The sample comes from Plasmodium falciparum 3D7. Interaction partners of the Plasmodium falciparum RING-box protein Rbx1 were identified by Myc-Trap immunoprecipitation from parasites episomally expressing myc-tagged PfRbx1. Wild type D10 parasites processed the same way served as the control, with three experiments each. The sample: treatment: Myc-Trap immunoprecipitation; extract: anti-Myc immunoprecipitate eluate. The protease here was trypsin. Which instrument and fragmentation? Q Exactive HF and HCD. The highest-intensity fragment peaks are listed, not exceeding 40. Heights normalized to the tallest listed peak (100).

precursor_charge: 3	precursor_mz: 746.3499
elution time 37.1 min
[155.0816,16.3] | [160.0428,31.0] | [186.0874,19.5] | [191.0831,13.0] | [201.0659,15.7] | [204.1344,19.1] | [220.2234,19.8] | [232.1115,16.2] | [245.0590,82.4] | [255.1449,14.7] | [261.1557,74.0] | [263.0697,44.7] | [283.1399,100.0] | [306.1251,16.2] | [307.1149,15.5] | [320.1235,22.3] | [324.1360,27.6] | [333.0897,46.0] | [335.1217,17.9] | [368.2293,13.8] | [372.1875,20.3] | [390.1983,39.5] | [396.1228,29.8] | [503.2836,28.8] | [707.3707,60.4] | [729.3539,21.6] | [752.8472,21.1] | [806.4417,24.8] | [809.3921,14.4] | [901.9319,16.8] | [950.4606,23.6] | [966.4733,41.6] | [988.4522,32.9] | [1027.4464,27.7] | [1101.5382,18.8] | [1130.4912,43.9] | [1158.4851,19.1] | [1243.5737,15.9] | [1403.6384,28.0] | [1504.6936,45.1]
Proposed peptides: unassigned
Neutral mass: 2236.028 Da